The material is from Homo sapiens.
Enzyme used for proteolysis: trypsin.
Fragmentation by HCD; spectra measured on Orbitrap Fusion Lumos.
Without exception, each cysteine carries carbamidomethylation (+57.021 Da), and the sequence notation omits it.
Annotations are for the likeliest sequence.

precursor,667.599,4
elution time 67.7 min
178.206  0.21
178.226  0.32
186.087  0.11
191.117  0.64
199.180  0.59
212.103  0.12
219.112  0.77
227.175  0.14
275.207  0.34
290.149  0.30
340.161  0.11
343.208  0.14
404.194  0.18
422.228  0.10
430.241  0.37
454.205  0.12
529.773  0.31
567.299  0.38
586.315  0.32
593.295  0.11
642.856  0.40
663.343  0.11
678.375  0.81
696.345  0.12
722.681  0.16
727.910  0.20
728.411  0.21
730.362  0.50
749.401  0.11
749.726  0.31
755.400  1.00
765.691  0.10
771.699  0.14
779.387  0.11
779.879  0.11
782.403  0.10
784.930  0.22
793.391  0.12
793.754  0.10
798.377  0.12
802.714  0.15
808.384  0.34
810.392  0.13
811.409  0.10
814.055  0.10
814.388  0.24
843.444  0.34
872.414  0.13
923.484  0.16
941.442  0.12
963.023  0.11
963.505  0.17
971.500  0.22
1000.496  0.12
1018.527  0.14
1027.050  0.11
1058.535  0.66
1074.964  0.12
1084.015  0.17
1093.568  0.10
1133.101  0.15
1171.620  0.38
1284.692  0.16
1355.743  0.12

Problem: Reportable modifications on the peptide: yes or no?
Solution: Yes (a diglycine remnant of ubiquitin on K9).

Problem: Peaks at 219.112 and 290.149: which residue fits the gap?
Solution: The interval measures 71.037 and matches alanine (A), residue mass 71.037.

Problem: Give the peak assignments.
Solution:
343.208: y3
430.241: y4
567.299: y5
730.362: y6
843.444: y7
422.228: y7^2
971.500: y8
1058.535: y9
529.773: y9^2
1171.620: y10
586.315: y10^2
642.856: y11^2
1355.743: y12
678.375: y12^2
727.910: y13^2
784.930: y14^2
963.023: y16^2
1027.050: y17^2
755.400: y19^3
219.112: b2
290.149: b3
404.194: b4
1018.527: y17-NH3^2
191.117: a2
663.343: precursor-NH3^4
186.087: int(AN)
199.180: int(LL-CO)
212.103: int(NP)
227.175: int(LL)
340.161: int(PNQ)
454.205: int(NPNQ)
696.345: int(PNQNK(gg))
728.411: y13^2 M+1

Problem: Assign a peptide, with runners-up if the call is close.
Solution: FAANPNQNK(gg)NVALLSQLYHSPAR (prob. 99%)

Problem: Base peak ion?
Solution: At m/z 755.400: y19^3, corresponding to the last 19 residues (PNQNKNVALLSQLYHSPAR), charge 3+.

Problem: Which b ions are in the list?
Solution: b2, b3 and b4.

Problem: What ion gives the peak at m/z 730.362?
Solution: The peak at m/z 730.362 is assigned to y6, which represents the last 6 residues (YHSPAR), charge 1+.